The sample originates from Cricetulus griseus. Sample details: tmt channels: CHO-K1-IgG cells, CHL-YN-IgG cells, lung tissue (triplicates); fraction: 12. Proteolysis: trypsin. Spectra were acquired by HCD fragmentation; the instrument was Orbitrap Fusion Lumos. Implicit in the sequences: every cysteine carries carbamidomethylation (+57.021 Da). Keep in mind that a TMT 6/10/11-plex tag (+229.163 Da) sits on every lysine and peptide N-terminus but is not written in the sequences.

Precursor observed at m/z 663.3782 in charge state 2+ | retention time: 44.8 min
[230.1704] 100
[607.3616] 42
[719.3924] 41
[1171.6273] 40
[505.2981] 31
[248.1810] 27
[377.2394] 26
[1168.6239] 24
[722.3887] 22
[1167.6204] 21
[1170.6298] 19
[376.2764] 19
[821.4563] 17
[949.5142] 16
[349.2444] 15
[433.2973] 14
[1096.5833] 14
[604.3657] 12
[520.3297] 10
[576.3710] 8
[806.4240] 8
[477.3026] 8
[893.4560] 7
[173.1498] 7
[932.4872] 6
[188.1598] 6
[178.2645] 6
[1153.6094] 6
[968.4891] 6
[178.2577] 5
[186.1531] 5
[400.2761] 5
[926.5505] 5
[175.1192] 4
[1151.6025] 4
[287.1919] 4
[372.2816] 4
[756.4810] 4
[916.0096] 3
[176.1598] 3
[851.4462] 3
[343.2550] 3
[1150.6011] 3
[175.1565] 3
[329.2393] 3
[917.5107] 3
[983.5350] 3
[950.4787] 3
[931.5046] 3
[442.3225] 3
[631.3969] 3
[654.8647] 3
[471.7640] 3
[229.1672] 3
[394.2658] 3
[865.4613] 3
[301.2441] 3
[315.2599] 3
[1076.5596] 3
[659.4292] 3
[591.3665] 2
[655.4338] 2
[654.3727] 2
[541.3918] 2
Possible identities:
- FQVDSSGK | confident, 99%
Chemical formula: C53[13C]8H98N12[15N]2O18; Theoretical neutral mass: 1324.7393 Da; Share of listed intensity explained: 60%; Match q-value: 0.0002; From protein: MYG1 exonuclease isoform X1 (Myg1, G3HV49); Residues: 254-261; Organism: Cricetulus griseus; Stretches of unproven order: none
Assignments: {"intact tag": 230.1704, "a(1)+": 349.2444, "y(1)+": 376.2764, "b(1)+": 377.2394, "y(2)+": 433.2973, "a(2)+": 477.3026, "b(2)+": 505.2981, "y(3)+": 520.3297, "a(3)+": 576.3710, "b(3)+": 604.3657, "y(4)+": 607.3616, "p-H2O++": 654.3727, "p-NH3++": 654.8647, "b(4)+": 719.3924, "y(5)+": 722.3887, "b(5)+": 806.4240, "y(6)+": 821.4563, "a(6)+": 865.4613, "b(6)+": 893.4560, "y(7)-H2O+": 931.5046, "y(7)-NH3+": 932.4872, "y(7)+": 949.5142, "b(7)+": 950.4787}